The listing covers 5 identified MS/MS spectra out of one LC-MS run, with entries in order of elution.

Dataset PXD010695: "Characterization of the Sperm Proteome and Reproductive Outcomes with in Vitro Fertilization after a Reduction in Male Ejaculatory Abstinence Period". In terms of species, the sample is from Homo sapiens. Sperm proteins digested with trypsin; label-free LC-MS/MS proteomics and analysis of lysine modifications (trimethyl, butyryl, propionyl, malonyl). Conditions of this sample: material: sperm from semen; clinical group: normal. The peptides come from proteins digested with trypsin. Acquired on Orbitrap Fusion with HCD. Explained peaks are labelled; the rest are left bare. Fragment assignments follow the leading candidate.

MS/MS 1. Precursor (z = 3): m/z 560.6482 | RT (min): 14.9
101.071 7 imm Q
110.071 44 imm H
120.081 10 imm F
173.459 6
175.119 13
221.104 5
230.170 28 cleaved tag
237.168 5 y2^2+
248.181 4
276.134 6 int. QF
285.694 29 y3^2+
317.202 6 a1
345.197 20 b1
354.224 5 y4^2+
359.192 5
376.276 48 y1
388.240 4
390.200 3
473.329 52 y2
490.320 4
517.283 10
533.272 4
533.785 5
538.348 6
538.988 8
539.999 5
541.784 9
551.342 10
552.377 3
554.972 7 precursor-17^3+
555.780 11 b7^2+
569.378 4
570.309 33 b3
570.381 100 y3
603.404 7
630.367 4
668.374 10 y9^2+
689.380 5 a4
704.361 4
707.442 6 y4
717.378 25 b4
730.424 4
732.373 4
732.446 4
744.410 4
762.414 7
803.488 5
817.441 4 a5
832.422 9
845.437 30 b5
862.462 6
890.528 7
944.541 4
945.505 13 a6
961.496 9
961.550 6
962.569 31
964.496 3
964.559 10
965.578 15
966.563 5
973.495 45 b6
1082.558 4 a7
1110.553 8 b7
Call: [+229.1629]-DPQFQQHPPK[+229.1629]
Conf.: confident, 99%
Protein match: Isoform 3 of Calcium-binding tyrosine phosphorylation-regulated protein (CABYR, O75952-3)
Species: Homo sapiens
Precursor neutral mass: 1678.923 Da

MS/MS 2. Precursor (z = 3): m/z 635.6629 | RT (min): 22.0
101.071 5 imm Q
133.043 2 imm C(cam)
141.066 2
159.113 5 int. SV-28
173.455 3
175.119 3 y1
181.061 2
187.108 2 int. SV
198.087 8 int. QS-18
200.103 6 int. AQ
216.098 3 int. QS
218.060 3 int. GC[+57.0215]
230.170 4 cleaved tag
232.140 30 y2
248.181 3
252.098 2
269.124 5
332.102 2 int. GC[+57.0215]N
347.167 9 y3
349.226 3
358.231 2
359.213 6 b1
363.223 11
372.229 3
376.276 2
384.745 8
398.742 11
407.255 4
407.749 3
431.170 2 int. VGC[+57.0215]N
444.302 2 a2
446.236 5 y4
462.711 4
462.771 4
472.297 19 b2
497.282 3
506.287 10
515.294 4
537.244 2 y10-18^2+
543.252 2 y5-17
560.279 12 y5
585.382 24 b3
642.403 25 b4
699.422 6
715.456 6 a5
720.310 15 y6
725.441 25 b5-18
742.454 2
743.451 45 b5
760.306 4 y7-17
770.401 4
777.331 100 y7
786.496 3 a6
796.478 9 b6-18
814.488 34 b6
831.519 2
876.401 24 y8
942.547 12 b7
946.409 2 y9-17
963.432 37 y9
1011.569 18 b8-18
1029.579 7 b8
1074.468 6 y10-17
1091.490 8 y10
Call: [+229.1629]-EILGTAQSVGC[+57.0215]NVDGR
Conf.: confident, 99%
Protein match: Large ribosomal subunit protein uL11 (RPL12, P30050)
Species: Homo sapiens
Precursor neutral mass: 1903.967 Da

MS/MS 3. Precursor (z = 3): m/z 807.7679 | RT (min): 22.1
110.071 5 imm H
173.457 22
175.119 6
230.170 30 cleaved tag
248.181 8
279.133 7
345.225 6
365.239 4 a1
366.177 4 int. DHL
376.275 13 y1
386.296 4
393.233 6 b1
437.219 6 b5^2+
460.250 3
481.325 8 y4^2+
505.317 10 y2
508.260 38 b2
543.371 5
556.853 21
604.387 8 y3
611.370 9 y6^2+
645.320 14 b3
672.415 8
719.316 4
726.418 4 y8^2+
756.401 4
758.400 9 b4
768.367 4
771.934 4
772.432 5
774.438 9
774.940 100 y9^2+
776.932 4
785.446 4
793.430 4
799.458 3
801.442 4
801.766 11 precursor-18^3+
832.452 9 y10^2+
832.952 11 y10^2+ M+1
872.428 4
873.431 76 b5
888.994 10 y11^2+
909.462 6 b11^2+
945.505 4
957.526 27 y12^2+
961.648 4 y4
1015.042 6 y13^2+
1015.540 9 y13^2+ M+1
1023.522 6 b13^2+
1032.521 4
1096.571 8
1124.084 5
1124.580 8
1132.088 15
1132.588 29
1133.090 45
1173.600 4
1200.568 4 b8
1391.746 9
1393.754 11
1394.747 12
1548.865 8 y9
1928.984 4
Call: [+229.1629]-YDHLDPTEMEK[+229.1629]VEK[+229.1629]
Conf.: confident, 99%
Protein match: Heat shock 70 kDa protein 4L (HSPA4L, O95757)
Species: Homo sapiens
Precursor neutral mass: 2420.282 Da

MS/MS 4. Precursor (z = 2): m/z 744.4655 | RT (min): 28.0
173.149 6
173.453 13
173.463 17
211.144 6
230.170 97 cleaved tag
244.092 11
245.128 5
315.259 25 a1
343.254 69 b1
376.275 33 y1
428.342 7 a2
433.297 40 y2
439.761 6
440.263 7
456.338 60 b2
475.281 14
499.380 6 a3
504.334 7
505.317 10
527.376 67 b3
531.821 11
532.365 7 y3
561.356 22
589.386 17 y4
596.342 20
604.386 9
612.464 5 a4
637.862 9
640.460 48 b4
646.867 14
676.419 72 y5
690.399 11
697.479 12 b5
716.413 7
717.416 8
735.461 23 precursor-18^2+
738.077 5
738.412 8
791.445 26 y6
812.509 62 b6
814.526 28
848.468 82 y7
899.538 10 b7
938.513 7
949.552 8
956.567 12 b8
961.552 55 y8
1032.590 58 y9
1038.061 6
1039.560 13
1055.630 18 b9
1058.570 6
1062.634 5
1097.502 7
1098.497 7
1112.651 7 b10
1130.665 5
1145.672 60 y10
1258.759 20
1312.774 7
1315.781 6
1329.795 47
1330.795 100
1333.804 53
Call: [+229.1629]-LLALGDSGVGK[+229.1629]
Conf.: confident, 99%
Protein match: Ras-related protein Rab-27B (RAB27B, O00194)
Species: Homo sapiens
Precursor neutral mass: 1486.916 Da

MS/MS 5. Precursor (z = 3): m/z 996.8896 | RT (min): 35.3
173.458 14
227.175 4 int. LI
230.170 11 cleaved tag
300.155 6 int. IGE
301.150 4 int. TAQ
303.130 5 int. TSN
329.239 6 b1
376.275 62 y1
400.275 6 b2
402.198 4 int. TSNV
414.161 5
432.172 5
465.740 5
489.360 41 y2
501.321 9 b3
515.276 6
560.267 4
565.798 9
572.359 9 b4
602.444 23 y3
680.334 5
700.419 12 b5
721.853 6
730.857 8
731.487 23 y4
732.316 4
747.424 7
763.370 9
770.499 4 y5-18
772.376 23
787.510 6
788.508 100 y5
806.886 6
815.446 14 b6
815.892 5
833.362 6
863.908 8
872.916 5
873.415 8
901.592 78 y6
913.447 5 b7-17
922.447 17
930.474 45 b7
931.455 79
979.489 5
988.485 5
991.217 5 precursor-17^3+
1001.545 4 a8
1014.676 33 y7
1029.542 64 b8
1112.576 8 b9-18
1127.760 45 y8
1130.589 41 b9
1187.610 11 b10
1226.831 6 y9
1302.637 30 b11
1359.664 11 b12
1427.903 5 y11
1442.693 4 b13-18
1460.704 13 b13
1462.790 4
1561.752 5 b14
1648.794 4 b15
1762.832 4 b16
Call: [+229.1629]-VATAQDDVTGDGTTSNVLIIGELLK[+229.1629]
Conf.: confident, 99%
Protein match: T-complex protein 1 subunit zeta-2 (CCT6B, Q92526)
Species: Homo sapiens
Precursor neutral mass: 2987.647 Da